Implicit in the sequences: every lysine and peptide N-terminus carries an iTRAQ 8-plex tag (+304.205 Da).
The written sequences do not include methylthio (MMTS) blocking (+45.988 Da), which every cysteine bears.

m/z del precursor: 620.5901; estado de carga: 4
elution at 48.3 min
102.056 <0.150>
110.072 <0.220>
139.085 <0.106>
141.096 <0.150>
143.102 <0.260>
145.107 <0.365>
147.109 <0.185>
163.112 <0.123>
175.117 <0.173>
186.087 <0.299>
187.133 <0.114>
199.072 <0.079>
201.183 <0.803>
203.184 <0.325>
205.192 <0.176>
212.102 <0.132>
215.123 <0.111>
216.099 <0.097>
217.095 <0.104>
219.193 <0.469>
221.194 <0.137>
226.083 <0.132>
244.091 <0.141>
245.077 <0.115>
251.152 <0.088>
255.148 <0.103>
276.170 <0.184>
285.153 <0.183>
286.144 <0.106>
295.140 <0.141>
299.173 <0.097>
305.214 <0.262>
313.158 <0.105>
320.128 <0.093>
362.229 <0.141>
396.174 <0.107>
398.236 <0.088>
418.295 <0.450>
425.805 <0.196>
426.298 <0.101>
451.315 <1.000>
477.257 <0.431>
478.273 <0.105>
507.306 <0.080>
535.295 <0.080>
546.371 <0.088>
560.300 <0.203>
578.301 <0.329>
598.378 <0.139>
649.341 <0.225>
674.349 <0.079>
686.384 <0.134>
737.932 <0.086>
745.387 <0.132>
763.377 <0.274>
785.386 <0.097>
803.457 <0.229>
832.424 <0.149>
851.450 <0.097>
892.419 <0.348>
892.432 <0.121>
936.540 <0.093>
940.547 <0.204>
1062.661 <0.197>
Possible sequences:
1) GDTANEIGQVLHFENVK, confident
Modified residues: only the fixed ones
Formula: C95[13C]14H175N29[15N]2O34
Calculated mass: 2478.3328 Da
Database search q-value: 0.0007
Protein match: Serpin B5 (SERPINB5, P36952)
Residues: 48-64
Species: Homo sapiens
Observed mass: 2478.331 Da
Order not shown by the fragments: G8-H12, F13-V16
Interpreted peaks: {"110.072": "H immonium", "285.153": "internal-GQV", "362.229": "b1", "398.236": "internal-IGQV", "451.315": "y1", "477.257": "b2", "478.273": "internal-QVLH", "560.300": "b3-H2O", "578.301": "b3", "649.341": "b4", "737.932": "y10²⁺", "745.387": "b5-H2O", "763.377": "b5", "892.432": "b6", "940.547": "y5"}

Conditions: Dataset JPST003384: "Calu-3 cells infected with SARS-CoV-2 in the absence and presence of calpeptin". The analysed material came from Homo sapiens. Proteins were digested with trypsin. The measurements were made on TripleTOF 5600.